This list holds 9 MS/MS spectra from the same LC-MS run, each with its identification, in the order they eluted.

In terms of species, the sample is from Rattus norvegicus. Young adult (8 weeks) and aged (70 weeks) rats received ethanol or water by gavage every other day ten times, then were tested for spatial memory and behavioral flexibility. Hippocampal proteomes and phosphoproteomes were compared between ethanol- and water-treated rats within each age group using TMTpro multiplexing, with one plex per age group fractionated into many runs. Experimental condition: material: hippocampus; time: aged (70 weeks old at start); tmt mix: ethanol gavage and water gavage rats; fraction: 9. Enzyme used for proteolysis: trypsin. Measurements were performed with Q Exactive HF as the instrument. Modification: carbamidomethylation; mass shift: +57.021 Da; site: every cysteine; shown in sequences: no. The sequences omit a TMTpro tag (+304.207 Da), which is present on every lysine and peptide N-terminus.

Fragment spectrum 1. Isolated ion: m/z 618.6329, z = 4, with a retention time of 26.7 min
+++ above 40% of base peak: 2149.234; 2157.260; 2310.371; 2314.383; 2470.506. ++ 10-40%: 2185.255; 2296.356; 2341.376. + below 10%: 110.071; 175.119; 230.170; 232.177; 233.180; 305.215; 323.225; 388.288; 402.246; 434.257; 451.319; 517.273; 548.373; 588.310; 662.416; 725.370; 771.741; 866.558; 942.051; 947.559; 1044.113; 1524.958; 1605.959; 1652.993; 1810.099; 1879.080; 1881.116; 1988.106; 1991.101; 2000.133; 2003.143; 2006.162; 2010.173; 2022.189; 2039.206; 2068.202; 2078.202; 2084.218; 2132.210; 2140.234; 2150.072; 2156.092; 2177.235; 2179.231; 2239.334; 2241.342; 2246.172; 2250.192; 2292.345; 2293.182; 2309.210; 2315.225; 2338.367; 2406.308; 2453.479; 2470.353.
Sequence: EKPKEERPNK
Match probability: 90%
Mods: only the fixed ones | Cleavages seen: 5 of 9 | From protein: THO complex subunit 2 (Thoc2, A0A0G2K8V3) | Precursor neutral mass: 2470.502 Da
Identified fragments:
y1: 451.32
y3: 662.42
y5: 947.56
y8: 1605.96
y8^4: 402.25
b1: 434.26
b2: 866.56
b5: 1524.96
b7: 1810.10
whole tag: 305.22

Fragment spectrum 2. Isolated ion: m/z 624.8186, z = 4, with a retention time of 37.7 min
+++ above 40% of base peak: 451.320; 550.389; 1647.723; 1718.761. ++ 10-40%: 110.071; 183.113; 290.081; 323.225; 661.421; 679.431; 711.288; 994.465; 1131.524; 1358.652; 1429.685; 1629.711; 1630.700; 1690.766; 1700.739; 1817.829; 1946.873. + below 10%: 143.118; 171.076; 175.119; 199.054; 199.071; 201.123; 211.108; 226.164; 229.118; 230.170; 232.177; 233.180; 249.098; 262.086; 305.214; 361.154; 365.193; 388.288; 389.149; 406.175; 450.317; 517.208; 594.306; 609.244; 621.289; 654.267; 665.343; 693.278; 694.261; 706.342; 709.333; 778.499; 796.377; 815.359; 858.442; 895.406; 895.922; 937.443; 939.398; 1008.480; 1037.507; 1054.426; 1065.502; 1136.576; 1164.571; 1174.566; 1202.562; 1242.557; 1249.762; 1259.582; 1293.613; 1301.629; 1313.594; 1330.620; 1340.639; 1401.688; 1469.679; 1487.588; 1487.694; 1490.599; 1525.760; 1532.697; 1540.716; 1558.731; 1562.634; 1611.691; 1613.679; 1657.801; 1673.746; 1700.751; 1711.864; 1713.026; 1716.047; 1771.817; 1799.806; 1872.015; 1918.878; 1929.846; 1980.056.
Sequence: CEVQHGIDDSSDAVEVK
Match probability: 90%
Mods: only the fixed ones | Cleavages seen: 6 of 16 | From protein: Brevican core protein (Bcan, P55068) | Precursor neutral mass: 2495.245 Da
Identified fragments:
y1: 451.32
y1^2: 226.16
y2: 550.39
y3: 679.43
y4: 778.50
b11: 1532.70
b12: 1647.72
b13: 1718.76
b14: 1817.83
b15: 1946.87
y3-H2O: 661.42
b12-H2O: 1629.71
b12-NH3: 1630.70
b12-H2O^2: 815.36
b13-H2O: 1700.75
b14-H2O: 1799.81
b15-NH3: 1929.85
a13: 1690.77
a15: 1918.88
EV-CO internal: 201.12
EV-H2O internal: 211.11
EV internal: 229.12
VQH internal: 365.19
Imm-H: 110.07
whole tag: 305.21

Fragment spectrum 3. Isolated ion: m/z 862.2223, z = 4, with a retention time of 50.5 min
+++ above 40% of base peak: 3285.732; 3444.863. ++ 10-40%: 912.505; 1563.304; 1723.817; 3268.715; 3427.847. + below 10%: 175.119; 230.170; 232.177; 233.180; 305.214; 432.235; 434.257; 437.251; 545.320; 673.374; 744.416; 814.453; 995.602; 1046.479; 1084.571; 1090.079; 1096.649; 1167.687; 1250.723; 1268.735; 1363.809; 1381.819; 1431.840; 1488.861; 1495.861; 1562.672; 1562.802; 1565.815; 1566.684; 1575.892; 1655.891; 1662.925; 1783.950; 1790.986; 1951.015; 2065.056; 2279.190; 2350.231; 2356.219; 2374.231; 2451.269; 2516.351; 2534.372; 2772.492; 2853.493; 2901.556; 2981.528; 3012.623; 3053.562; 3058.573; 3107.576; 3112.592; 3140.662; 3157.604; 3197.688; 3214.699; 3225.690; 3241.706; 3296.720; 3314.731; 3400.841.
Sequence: EKETATLNCQSSGSKPAAQLAWR
Match probability: 99%
Mods: only the fixed ones | Cleavages seen: 18 of 22 | From protein: Cell adhesion molecule 3 (Cadm3, Q1WIM3) | Precursor neutral mass: 3444.860 Da
Identified fragments:
y1: 175.12
y3: 432.24
y4: 545.32
y5: 673.37
y6: 744.42
y8: 912.51
y10: 1431.84
y11: 1488.86
y12: 1575.89
y13: 1662.93
y14: 1790.99
y15: 1951.02
y16: 2065.06
y18: 2279.19
y19: 2350.23
y20: 2451.27
y22: 3012.62
b1: 434.26
b3: 995.60
b4: 1096.65
b5: 1167.69
b6: 1268.74
b7: 1381.82
b8: 1495.86
b9: 1655.89
b10: 1783.95
b15: 2534.37
b19: 2901.56
b6-H2O: 1250.72
b7-H2O: 1363.81
b15-H2O: 2516.35
whole tag: 305.21

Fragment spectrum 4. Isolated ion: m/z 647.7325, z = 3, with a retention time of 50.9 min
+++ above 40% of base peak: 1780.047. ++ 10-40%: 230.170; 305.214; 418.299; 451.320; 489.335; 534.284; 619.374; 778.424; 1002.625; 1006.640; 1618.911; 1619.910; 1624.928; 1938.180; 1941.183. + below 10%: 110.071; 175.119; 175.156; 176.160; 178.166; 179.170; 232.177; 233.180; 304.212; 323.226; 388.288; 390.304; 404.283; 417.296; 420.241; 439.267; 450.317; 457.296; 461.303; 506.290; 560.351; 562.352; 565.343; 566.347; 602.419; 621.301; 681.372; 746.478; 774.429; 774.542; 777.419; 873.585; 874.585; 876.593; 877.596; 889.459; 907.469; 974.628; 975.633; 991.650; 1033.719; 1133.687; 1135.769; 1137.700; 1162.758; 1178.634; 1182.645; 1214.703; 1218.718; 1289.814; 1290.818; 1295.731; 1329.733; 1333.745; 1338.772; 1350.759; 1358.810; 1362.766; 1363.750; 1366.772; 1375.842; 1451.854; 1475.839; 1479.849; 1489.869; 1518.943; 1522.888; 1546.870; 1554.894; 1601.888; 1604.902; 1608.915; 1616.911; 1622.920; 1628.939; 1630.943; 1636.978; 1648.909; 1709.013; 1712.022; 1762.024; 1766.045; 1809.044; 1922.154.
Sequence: LAIKEPDDK
Match probability: 90%
Mods: only the fixed ones | Cleavages seen: 8 of 8 | From protein: ATP-dependent 6-phosphofructokinase, platelet type (Pfkp, P47860) | Precursor neutral mass: 1940.176 Da
Identified fragments:
y1: 451.32
y2: 566.35
y3: 681.37
y4: 778.42
y5: 907.47
b1: 418.30
b2: 489.34
b3: 602.42
b7: 1375.84
y5-H2O: 889.46
b7-NH3: 1358.81
a1: 390.30
p: 1941.18
whole tag: 305.21

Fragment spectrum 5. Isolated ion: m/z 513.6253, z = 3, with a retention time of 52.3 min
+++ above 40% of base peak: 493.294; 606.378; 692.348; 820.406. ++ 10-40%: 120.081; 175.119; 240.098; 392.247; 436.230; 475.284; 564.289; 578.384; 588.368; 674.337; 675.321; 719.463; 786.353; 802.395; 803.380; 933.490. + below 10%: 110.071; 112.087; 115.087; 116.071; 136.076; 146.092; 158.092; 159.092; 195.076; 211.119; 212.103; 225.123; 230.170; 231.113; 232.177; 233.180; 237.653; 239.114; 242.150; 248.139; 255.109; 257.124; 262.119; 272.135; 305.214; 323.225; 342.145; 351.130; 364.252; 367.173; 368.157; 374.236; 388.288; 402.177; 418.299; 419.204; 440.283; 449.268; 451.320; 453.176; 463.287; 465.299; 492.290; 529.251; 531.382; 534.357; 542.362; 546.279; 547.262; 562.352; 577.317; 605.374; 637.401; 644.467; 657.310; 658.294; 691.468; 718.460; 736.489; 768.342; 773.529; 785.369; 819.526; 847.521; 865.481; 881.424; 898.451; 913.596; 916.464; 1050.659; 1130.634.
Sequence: STILQQQFNR
Match probability: 99%
Mods: only the fixed ones | Cleavages seen: 8 of 9 | From protein: Talin 2 (Tln2, D3ZA84) | Precursor neutral mass: 1537.854 Da
Identified fragments:
y1: 175.12
y3: 436.23
y4: 564.29
y5: 692.35
y6: 820.41
y7: 933.49
b1: 392.25
b2: 493.29
b3: 606.38
b4: 719.46
b5: 847.52
y1-NH3: 158.09
y2-NH3: 272.14
y3-NH3: 419.20
y4-H2O: 546.28
y4-NH3: 547.26
y5-NH3: 675.32
y6-NH3: 803.38
y7-NH3: 916.46
b2-H2O: 475.28
b3-H2O: 588.37
a1: 364.25
a2: 465.30
a3: 578.38
a4: 691.47
a5: 819.53
LQ internal: 242.15
QQ internal: 257.12
FN internal: 262.12
Imm-R-NH3: 112.09
Imm-F: 120.08
whole tag: 305.21

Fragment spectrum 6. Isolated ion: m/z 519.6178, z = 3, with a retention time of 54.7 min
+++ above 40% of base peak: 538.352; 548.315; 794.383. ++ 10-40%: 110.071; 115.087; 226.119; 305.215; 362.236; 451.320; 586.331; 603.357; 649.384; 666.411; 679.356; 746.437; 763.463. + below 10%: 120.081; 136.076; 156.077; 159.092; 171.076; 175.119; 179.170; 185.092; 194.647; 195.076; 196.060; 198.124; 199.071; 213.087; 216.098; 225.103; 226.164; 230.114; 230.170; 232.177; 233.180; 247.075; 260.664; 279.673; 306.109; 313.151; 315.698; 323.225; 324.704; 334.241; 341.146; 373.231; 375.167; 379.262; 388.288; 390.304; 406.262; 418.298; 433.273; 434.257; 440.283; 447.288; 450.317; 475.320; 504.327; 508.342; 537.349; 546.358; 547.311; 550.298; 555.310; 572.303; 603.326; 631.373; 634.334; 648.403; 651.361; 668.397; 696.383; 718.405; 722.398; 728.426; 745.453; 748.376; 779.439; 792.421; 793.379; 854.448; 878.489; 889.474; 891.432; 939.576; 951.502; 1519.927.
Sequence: GWMDPQSK
Match probability: 99%
Mods: only the fixed ones | Cleavages seen: 7 of 7 | From protein: P2X purinoceptor 7 (P2rx7, Q64663) | Precursor neutral mass: 1555.832 Da
Identified fragments:
y1: 451.32
y1^2: 226.16
y2: 538.35
y3: 666.41
y4: 763.46
y5: 878.49
b1: 362.24
b2: 548.32
b3: 679.36
b4: 794.38
b5: 891.43
y3-H2O: 648.40
y3-NH3: 649.38
y3-H2O^2: 324.70
y4-H2O: 745.45
y4-NH3: 746.44
y4-H2O^2: 373.23
a1: 334.24
a3: 651.36
DP-CO internal: 185.09
PQ-CO internal: 198.12
DP internal: 213.09
QS internal: 216.10
PQ internal: 226.12
MD internal: 247.08
PQS internal: 313.15
DPQ internal: 341.15
Imm-W: 159.09
whole tag: 305.22

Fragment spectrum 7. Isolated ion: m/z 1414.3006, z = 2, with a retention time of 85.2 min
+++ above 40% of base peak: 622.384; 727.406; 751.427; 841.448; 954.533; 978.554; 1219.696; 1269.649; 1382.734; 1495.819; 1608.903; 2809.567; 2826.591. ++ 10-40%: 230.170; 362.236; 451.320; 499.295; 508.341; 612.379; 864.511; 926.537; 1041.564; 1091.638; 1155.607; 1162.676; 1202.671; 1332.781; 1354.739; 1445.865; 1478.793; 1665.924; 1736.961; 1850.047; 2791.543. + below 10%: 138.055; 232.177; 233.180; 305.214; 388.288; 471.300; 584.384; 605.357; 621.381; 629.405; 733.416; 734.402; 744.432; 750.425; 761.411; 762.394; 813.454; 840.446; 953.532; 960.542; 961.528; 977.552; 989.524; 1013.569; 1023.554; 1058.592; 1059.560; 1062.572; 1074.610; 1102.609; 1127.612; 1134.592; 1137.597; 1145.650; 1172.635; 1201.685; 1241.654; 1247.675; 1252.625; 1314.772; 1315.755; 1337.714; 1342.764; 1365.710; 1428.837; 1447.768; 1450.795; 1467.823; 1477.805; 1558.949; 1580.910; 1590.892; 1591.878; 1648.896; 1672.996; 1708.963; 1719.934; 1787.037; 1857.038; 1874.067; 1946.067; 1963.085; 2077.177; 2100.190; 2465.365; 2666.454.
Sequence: GHLDNISNNLLIGAINIENGK
Match probability: 99%
Mods: only the fixed ones | Cleavages seen: 20 of 20 | From protein: Aconitate hydratase, mitochondrial (Aco2, Q9ER34) | Precursor neutral mass: 2826.587 Da
Identified fragments:
y1: 451.32
y2: 508.34
y3: 622.38
y4: 751.43
y5: 864.51
y6: 978.55
y7: 1091.64
y8: 1162.68
y9: 1219.70
y10: 1332.78
y11: 1445.87
y12: 1558.95
y13: 1673.00
y14: 1787.04
y15: 1874.07
b1: 362.24
b2: 499.30
b3: 612.38
b4: 727.41
b5: 841.45
b6: 954.53
b7: 1041.56
b8: 1155.61
b9: 1269.65
b10: 1382.73
b11: 1495.82
b12: 1608.90
b13: 1665.92
b14: 1736.96
b15: 1850.05
b17: 2077.18
y3-NH3: 605.36
y4-H2O: 733.42
y4-NH3: 734.40
y6-H2O: 960.54
y6-NH3: 961.53
y7-NH3: 1074.61
y8-NH3: 1145.65
y9-H2O: 1201.69
y9-NH3: 1202.67
y10-H2O: 1314.77
y10-NH3: 1315.76
y11-NH3: 1428.84
y15-NH3: 1857.04
b7-H2O: 1023.55
b8-H2O: 1137.60
b9-NH3: 1252.63
b10-NH3: 1365.71
b11-H2O: 1477.81
b11-NH3: 1478.79
b12-H2O: 1590.89
b12-NH3: 1591.88
b13-NH3: 1648.90
b14-NH3: 1719.93
b16-H2O: 1946.07
a2: 471.30
a3: 584.38
a5: 813.45
a6: 926.54
a7: 1013.57
a8: 1127.61
a9: 1241.65
a10: 1354.74
a11: 1467.82
a12: 1580.91
a14: 1708.96
whole tag: 305.21

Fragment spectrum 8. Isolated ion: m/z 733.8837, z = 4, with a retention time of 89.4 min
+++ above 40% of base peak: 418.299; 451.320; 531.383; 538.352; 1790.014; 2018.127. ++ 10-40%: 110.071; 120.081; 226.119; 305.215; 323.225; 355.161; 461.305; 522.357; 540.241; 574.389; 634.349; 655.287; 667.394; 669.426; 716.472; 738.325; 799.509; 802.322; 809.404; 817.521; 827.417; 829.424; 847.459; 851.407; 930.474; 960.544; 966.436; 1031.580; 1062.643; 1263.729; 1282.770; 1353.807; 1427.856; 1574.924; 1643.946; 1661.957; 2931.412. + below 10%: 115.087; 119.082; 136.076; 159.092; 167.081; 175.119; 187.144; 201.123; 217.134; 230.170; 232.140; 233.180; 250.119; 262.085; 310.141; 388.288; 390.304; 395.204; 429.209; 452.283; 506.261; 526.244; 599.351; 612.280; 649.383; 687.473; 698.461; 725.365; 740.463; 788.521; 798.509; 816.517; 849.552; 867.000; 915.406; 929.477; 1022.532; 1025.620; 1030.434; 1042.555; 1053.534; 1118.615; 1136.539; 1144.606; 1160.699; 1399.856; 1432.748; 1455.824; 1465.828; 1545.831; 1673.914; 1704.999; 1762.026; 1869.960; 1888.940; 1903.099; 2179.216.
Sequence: GVILTSERPGIFSAGLDLM(+15.99)EMYGR
Match probability: 99%
Mods: oxidation on M19 | Cleavages seen: 18 of 23 | From protein: Enoyl-CoA delta isomerase 1, mitochondrial (Eci1, P23965) | Precursor neutral mass: 2931.506 Da
Identified fragments:
y1: 175.12
y2: 232.14
y3: 395.20
y4: 526.24
y5: 655.29
y6: 802.32
y7: 915.41
y8: 1030.43
b2: 461.31
b3: 574.39
b4: 687.47
b5: 788.52
b8: 1160.70
b11: 1427.86
b12: 1574.92
b13: 1661.96
b14^2: 867.00
b15: 1790.01
b16: 1903.10
b17: 2018.13
y6-CH4SO: 738.33
y7-CH4SO: 851.41
y8-CH4SO: 966.44
y10-CH4SO: 1136.54
b13-H2O: 1643.95
a11: 1399.86
a15: 1762.03
Imm-F: 120.08
Imm-Y: 136.08
whole tag: 305.22

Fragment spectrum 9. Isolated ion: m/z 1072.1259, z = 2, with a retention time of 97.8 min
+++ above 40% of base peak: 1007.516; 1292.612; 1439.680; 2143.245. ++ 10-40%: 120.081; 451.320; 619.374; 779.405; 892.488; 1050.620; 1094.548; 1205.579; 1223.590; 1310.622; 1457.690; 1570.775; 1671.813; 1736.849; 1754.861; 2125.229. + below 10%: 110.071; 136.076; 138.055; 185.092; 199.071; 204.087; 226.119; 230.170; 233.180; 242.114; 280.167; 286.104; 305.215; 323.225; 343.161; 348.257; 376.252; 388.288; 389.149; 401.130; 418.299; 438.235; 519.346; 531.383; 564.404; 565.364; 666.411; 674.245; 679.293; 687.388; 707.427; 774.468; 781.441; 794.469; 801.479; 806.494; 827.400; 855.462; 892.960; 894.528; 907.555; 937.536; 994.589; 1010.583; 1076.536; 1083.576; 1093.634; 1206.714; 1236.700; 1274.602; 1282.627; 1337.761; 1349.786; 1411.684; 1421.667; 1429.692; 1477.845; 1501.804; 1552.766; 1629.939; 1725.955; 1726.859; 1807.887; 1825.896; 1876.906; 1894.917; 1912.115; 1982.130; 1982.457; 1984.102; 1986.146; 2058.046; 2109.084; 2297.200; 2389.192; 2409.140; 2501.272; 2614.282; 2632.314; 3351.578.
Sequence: LTSTVMLWLQTNK
Match probability: 90%
Mods: only the fixed ones | Cleavages seen: 11 of 12 | From protein: F-actin-capping protein subunit beta (Capzb, Q5XI32) | Precursor neutral mass: 2142.237 Da
Identified fragments:
y1: 451.32
y2: 565.36
y3: 666.41
y4: 794.47
y5: 907.56
y6: 1093.63
y7: 1206.71
y8: 1337.76
y12: 1725.96
b1: 418.30
b2: 519.35
b4: 707.43
b5: 806.49
b6: 937.54
b7: 1050.62
b8: 1236.70
b9: 1349.79
b10: 1477.85
p: 2143.25
whole tag: 305.22